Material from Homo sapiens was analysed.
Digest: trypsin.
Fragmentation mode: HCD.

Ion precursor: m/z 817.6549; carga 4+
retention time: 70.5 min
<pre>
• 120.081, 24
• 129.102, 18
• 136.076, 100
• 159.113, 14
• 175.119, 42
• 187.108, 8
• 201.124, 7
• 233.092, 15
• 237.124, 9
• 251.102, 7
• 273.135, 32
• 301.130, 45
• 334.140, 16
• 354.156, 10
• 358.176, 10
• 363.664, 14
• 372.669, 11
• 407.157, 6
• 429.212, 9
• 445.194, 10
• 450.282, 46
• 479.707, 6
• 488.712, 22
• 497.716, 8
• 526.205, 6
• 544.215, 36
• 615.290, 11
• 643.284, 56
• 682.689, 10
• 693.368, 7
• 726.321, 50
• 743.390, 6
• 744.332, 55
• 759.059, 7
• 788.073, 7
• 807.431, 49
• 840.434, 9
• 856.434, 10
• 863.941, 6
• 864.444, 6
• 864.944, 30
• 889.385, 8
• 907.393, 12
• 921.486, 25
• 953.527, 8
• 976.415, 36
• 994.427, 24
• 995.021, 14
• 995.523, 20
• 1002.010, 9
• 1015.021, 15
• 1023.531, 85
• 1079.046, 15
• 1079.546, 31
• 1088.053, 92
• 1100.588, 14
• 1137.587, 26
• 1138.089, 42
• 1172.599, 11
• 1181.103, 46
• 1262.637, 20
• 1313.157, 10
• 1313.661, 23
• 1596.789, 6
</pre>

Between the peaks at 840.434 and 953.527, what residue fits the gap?
Between the peaks lies a gap of 113.093, matching leucine or isoleucine (L/I), for which the residue mass is 113.084.

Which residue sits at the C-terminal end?
That is arginine (R).

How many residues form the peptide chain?
Its length is 27 residues.

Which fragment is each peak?
m/z 175.119: y1
m/z 450.282: y3
m/z 693.368: y5
m/z 840.434: y6
m/z 953.527: y7
m/z 1100.588: y8
m/z 743.390: y11²⁺
m/z 807.431: y12²⁺
m/z 864.944: y13²⁺
m/z 921.486: y14²⁺
m/z 995.021: y15²⁺
m/z 1023.531: y16²⁺
m/z 682.689: y16³⁺
m/z 1088.053: y17²⁺
m/z 1137.587: y18²⁺
m/z 1181.103: y19²⁺
m/z 1262.637: y20²⁺
m/z 1313.157: y21²⁺
m/z 301.130: b2
m/z 544.215: b5
m/z 643.284: b6
m/z 744.332: b7
m/z 372.669: b7²⁺
m/z 907.393: b8
m/z 994.427: b9
m/z 497.716: b9²⁺
m/z 856.434: y13-NH3²⁺
m/z 1015.021: y16-NH3²⁺
m/z 1079.046: y17-H2O²⁺
m/z 1079.546: y17-NH3²⁺
m/z 1172.599: y19-NH3²⁺
m/z 354.156: b3-H2O
m/z 526.205: b5-H2O
m/z 726.321: b7-H2O
m/z 363.664: b7-H2O²⁺
m/z 889.385: b8-H2O
m/z 445.194: b8-H2O²⁺
m/z 976.415: b9-H2O
m/z 488.712: b9-H2O²⁺
m/z 273.135: a2
m/z 615.290: a6
m/z 159.113: int(SV-CO)
m/z 187.108: int(SV)
m/z 201.124: int(VT)
m/z 233.092: int(YS-H2O)
m/z 251.102: int(YS)
m/z 334.140: int(EGF)
m/z 407.157: int(YAGD)
m/z 120.081: F immonium
m/z 136.076: Y immonium
m/z 995.523: y15²⁺+i
m/z 1138.089: y18²⁺+i
m/z 1313.661: y21²⁺+i

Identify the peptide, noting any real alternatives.
HYAGDVTYSVEGFIDKNRDFLFQDFKR
Chance of being right: 0.99

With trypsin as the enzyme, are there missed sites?
The number of missed sites is 3: after K16, R18 and K26.

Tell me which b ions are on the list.
b2, b5, b6, b7, b8 and b9.

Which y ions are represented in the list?
y1, y3, y5, y6, y7, y8, y11, y12, y13, y14, y15, y16, y17, y18, y19, y20 and y21.